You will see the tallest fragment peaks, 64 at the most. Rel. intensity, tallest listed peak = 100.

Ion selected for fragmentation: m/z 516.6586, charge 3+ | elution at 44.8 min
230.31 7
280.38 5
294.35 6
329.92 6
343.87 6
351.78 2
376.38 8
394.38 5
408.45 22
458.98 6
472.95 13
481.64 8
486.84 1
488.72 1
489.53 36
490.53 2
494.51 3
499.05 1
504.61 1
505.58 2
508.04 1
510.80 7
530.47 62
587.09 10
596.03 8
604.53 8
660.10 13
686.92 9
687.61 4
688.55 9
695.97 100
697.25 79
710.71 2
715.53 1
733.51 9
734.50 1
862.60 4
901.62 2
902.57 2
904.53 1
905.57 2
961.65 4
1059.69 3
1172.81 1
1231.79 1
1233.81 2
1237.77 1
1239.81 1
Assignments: 376.38 [y(1) +K[+229.1629]], 489.53 [y(2) +L], 604.53 [y(3) +D], 733.51 [y(4) +E], 862.60 [y(5) +E], 961.65 [y(6) +V], 481.64 [y(6)++], 294.35 [b(1)++ +[+229.1629]-K[+229.1629]], 343.87 [b(2)++ +V], 408.45 [b(3)++ +E], 472.95 [b(4)++ +E], 1059.69 [b(5) +D], 530.47 [b(5)++], 1172.81 [b(6) +L], 587.09 [b(6)++], 510.80 [prec-H2O+++], 490.53 [y(2) 13C], 734.50 [y(4) 13C]
Top hit: [+229.1629]-K[+229.1629]VEEDLK[+229.1629], probability 0.99
Mods: a TMT 6/10/11-plex tag on the N-terminus, a TMT 6/10/11-plex tag on K1 and a TMT 6/10/11-plex tag on K7
Elemental formula: C61[13C]12H125N12[15N]3O20
Calculated monoisotopic mass: 1546.9539 Da
Share of listed intensity explained: 43%
Observed mass: 1546.954 Da
Stretches of unproven order: none

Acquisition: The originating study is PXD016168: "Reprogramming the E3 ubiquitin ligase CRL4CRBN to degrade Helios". Biological source: Homo sapiens. The sample: run type: fraction series; strain: Jurkat; material: cells; health: T-cell acute lymphoblastic leukemia cell line; time: 4 hours; tmt channels: vehicle (DMSO) x3, ALV1 1 µM, ALV2 1 µM; fraction: 21. Cleaved with trypsin. Instrument: Orbitrap Fusion Lumos; fragmentation: CID. MS2 resolution: low (0.5 m/z tolerance).